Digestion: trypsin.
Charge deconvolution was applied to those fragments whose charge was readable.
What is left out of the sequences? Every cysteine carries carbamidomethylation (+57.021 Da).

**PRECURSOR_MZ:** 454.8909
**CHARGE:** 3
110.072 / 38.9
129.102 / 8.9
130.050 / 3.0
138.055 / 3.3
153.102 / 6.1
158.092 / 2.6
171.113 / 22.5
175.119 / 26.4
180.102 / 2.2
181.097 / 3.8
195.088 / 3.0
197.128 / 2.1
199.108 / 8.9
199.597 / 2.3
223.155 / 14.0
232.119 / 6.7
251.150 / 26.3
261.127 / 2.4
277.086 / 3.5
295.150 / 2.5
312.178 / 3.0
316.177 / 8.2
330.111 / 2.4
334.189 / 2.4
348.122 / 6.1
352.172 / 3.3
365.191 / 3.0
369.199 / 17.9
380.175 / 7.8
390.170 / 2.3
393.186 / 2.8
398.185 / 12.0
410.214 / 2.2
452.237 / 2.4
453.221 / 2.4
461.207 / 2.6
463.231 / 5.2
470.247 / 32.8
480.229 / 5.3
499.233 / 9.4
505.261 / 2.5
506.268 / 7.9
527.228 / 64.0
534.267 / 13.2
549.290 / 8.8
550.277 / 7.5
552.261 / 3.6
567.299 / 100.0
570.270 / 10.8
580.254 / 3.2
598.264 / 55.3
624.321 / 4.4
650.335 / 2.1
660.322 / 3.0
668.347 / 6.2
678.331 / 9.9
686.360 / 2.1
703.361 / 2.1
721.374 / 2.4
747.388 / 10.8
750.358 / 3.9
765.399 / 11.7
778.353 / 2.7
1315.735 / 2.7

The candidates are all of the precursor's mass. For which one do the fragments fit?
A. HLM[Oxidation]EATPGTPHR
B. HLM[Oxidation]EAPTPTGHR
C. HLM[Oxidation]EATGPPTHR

B, namely HLM[Oxidation]EAPTPTGHR. In terms of matched b and y ions, the counts are 9 for A, 12 for B and 8 for C.

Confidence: high, 99%
Annotation:
| m/z | ion |
|---|---|
| 110.072 | imm(H) |
| 158.092 | y1-NH3 |
| 171.113 | int PT-CO |
| 175.119 | y1 |
| 181.097 | int PT-H2O |
| 195.088 | int GH |
| 199.108 | int PT |
| 199.597 | b3^2 |
| 223.155 | a2 |
| 251.150 | b2 |
| 261.127 | int LM[Oxidation] |
| 277.086 | int M[Oxidation]E |
| 295.150 | y2-NH3 |
| 312.178 | y2 |
| 330.111 | int M[Oxidation]EA-H2O |
| 334.189 | b3-CH4SO |
| 348.122 | int M[Oxidation]EA |
| 352.172 | y3-NH3 |
| 369.199 | y3 |
| 380.175 | b3-H2O |
| 390.170 | int LM[Oxidation]E |
| 393.186 | int PTGH |
| 398.185 | b3 |
| 452.237 | y4-H2O |
| 453.221 | y4-NH3 |
| 461.207 | int LM[Oxidation]EA |
| 463.231 | b4-CH4SO |
| 470.247 | y4 |
| 499.233 | a4 |
| 527.228 | b4 |
| 534.267 | b5-CH4SO |
| 549.290 | y5-H2O |
| 550.277 | y5-NH3 |
| 567.299 | y5 |
| 570.270 | a5 |
| 580.254 | b5-H2O |
| 598.264 | b5 |
| 650.335 | y6-H2O |
| 668.347 | y6 |
| 747.388 | y7-H2O |
| 765.399 | y7 |
| 778.353 | b7-H2O |